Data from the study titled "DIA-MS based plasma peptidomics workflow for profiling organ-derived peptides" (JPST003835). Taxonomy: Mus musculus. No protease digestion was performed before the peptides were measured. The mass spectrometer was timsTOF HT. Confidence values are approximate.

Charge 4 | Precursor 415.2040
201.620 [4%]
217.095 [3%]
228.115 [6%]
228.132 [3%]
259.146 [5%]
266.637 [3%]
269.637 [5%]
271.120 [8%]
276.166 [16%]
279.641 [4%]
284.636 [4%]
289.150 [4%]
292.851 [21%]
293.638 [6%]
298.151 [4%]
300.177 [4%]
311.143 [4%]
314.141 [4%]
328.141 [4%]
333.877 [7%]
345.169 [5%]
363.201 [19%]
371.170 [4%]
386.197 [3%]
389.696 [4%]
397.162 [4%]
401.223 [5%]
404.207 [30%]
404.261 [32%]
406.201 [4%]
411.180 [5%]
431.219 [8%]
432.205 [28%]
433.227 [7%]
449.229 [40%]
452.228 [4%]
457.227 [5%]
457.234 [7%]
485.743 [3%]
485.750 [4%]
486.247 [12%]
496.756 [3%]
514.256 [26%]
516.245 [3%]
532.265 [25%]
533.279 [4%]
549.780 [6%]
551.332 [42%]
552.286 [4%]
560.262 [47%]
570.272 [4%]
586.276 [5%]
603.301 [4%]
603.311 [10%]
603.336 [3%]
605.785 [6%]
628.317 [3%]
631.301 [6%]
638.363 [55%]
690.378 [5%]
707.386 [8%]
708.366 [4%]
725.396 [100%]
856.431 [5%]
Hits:
* MRGSQAGGGMSSFKTR (prob. 0.99)
Modified residues: none | Mass error: +2.7 ppm | Matched intensity: 66% | Bond coverage: 12 of 15 | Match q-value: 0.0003 | Protein's organism: Mus musculus | Observed mass: 1656.787 Da
Identified fragments:
201.620 [4%] <none>
217.095 [3%] <none>
228.115 [6%] <none>
228.132 [3%] <none>
259.146 [5%] <none>
266.637 [3%] <none>
269.637 [5%] <none>
271.120 [8%] <b2-NH3>
276.166 [16%] <y2>
279.641 [4%] <none>
284.636 [4%] <none>
289.150 [4%] <none>
292.851 [21%] <none>
293.638 [6%] <none>
298.151 [4%] <none>
300.177 [4%] <none>
311.143 [4%] <none>
314.141 [4%] <none>
328.141 [4%] <b3-NH3>
333.877 [7%] <none>
345.169 [5%] <b3>
363.201 [19%] <y6++>
371.170 [4%] <none>
386.197 [3%] <none>
389.696 [4%] <none>
397.162 [4%] <none>
401.223 [5%] <none>
404.207 [30%] <a4>
404.261 [32%] <y3>
406.201 [4%] <none>
411.180 [5%] <none>
431.219 [8%] <none>
432.205 [28%] <b4>
433.227 [7%] <none>
449.229 [40%] <none>
452.228 [4%] <none>
457.227 [5%] <none>
457.234 [7%] <y8++>
485.743 [3%] <y9++>
485.750 [4%] <none>
486.247 [12%] <none>
496.756 [3%] <none>
514.256 [26%] <y10++>
516.245 [3%] <none>
532.265 [25%] <a5>
533.279 [4%] <none>
549.780 [6%] <y11++>
551.332 [42%] <y4>
552.286 [4%] <none>
560.262 [47%] <b5>
570.272 [4%] <none>
586.276 [5%] <none>
603.301 [4%] <a6>
603.311 [10%] <none>
603.336 [3%] <none>
605.785 [6%] <none>
628.317 [3%] <none>
631.301 [6%] <b6>
638.363 [55%] <y5>
690.378 [5%] <none>
707.386 [8%] <y6-H2O>
708.366 [4%] <y6-NH3>
725.396 [100%] <y6>
856.431 [5%] <y7>